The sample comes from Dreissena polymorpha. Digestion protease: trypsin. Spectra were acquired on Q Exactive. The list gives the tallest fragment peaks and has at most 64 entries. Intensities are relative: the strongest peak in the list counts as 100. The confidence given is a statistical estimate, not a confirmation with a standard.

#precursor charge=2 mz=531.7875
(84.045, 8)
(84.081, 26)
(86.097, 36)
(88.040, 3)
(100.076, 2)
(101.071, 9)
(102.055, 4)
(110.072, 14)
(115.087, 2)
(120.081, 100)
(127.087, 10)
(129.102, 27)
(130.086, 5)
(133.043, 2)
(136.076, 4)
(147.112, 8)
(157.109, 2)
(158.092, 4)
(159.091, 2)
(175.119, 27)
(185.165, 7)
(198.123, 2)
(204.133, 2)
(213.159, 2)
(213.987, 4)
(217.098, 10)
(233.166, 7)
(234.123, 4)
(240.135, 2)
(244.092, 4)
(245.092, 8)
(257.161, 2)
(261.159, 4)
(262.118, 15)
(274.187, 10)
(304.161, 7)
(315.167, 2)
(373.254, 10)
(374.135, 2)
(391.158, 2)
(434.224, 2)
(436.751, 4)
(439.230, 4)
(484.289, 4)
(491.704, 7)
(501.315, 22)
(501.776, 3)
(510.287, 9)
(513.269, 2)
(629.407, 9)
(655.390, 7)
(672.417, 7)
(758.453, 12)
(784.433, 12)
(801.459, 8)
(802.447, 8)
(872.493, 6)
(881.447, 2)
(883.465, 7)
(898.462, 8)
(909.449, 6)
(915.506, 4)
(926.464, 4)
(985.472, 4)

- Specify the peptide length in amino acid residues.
  A total of 8 residues.

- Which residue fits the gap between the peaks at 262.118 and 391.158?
  The residue matching the gap of 129.040 is glutamate (E), residue mass 129.043.

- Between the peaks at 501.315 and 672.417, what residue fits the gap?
  That is a gap of 171.102, so it matches lysine (K) with carbamylation (residue mass 171.101).

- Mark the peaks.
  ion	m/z
y(1) +R	175.119
y(2) +V	274.187
y(3) +V	373.254
y(4) +Q	501.315
y(5) +K[+43.0058]	672.417
y(6) +E	801.459
y(7) +N	915.506
b(2) +FN	262.118
b(3) +E	391.158
y(1)-H2O	157.109
y(1)-NH3	158.092
y(2)-NH3	257.161
y(4)-NH3	484.289
y(5)-NH3	655.390
y(6)-NH3	784.433
y(7)-NH3	898.462
b(2)-NH3	245.092
b(3)-NH3	374.135
a(2)	234.123
internal-NE	244.092
imm E-H2O	84.045
imm Q	101.071
imm E	102.055
imm F	120.081

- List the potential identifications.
  FNEK[+43.0058]QVVR
Est. probability: 0.90

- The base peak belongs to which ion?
  The ion observed at m/z 120.081 is imm F. It represents the immonium ion of phenylalanine.

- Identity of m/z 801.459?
  m/z 801.459 is due to y(6), that is, the last 6 residues (EKQVVR), charge 1+.